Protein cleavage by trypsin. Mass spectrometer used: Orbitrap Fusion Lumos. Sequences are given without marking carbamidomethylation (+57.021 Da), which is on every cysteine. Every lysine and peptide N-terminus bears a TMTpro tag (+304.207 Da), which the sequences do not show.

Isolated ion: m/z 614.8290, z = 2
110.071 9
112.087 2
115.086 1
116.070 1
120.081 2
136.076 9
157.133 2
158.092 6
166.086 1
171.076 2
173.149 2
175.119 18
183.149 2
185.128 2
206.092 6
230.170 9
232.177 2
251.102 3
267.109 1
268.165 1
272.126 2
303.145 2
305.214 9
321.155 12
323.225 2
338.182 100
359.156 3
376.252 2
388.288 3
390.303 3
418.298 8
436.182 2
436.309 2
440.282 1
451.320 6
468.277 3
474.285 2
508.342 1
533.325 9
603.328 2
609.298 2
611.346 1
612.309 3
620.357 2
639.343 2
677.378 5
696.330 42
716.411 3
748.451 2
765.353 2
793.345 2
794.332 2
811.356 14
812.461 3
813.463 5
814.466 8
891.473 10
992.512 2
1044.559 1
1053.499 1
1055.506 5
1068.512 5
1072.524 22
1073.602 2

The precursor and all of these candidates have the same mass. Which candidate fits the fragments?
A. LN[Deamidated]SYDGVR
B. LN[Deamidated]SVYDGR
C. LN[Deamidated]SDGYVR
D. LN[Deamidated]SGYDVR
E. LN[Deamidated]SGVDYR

LN[Deamidated]SGVDYR, choice E. Matched b and y ions by option: 7 for A, 7 for B, 7 for C, 8 for D and 10 for E.

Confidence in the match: 0.99
Fragment matches: 112.087 [R-NH3 immonium]; 136.076 [Y immonium]; 158.092 [y1-NH3]; 175.119 [y1]; 272.126 [int GVD]; 305.214 [whole tag]; 321.155 [y2-NH3]; 338.182 [y2]; 359.156 [int N[Deamidated]SGV]; 390.303 [a1]; 418.298 [b1]; 436.182 [y3-NH3]; 533.325 [b2]; 603.328 [b3-NH3]; 609.298 [y5]; 620.357 [b3]; 677.378 [b4]; 696.330 [y6]; 793.345 [y7-H2O]; 794.332 [y7-NH3]; 811.356 [y7]; 891.473 [b6]